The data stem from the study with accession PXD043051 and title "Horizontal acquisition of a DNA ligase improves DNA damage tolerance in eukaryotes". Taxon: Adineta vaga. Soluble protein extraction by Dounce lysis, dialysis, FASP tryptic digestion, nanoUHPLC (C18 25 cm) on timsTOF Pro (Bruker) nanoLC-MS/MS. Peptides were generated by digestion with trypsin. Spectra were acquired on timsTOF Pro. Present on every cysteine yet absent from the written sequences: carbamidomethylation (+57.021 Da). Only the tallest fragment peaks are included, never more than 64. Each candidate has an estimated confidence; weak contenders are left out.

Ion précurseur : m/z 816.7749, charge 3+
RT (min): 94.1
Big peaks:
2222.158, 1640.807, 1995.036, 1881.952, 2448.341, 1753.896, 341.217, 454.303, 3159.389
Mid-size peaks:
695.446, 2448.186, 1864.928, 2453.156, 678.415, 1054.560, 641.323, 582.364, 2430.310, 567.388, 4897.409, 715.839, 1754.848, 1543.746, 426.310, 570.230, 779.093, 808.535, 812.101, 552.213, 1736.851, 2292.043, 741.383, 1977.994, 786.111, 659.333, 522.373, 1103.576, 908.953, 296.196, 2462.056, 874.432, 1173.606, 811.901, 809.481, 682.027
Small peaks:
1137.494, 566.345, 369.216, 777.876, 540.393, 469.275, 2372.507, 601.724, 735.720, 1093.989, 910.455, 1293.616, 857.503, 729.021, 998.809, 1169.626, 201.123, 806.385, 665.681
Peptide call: LLNLLQIPLHFNYEVYTTTR, 0.90
Formula: C115H178N28O31
Explained intensity: 70%
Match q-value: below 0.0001
Precursor neutral mass: 2447.303 Da
Peak labels: 341.217: b3, 426.310: a4, 454.303: b4, 469.275: int. NLLQ, 567.388: b5, 641.323: y5, 678.415: b6-NH3, 695.446: b6, 715.839: y11 2+, 779.093: y19 3+, 808.535: b7, 811.901: y13-H2O 2+, 1054.560: y17 2+, 1293.616: y10, 1543.746: y12, 1640.807: y13, 1736.851: y14-NH3, 1753.896: y14, 1864.928: y15-NH3, 1881.952: y15, 1977.994: y16-NH3, 1995.036: y16, 2222.158: y18, 2448.341: prec